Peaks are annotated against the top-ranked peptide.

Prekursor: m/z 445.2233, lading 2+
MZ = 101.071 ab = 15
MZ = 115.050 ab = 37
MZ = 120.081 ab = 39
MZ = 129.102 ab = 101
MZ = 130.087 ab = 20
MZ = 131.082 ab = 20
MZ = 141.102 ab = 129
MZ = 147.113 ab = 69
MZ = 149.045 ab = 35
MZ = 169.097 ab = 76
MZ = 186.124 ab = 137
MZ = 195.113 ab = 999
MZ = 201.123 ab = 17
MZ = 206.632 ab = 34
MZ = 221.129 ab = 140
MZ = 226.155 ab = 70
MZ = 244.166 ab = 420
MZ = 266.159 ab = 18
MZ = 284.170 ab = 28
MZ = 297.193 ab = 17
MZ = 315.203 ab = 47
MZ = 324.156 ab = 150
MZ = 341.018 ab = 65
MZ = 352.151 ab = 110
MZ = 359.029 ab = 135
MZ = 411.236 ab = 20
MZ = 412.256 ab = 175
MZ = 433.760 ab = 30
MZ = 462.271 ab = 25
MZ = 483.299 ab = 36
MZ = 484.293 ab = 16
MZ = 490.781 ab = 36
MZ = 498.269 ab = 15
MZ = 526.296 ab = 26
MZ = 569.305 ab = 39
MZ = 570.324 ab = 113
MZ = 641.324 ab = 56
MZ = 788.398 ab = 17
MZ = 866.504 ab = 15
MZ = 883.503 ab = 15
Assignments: 284.170: y2 +EK(+8) | 526.296: y4 +LE | 641.324: y5 +D | 788.398: y6 +F | 266.159: y2-H2O | 221.129: a2 | 120.081: Imm-F
Peptide call: TFDLEEK(+8)
Probability: 0.60
Other candidates: TFDIEEK(+8) (prob. 0.15)
The I/L forms fit the peaks equally well.
Measured neutral mass: 888.432 Da

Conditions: Organism: Homo sapiens. Recorded for this sample: strain: HAP1; material: cells; dose: 5 µM; time: 4 hours; extract: diGly (ubiquitin remnant) peptide enrichment. enzyme=trypsin. Fragmentation by HCD; spectra measured on Q Exactive Plus.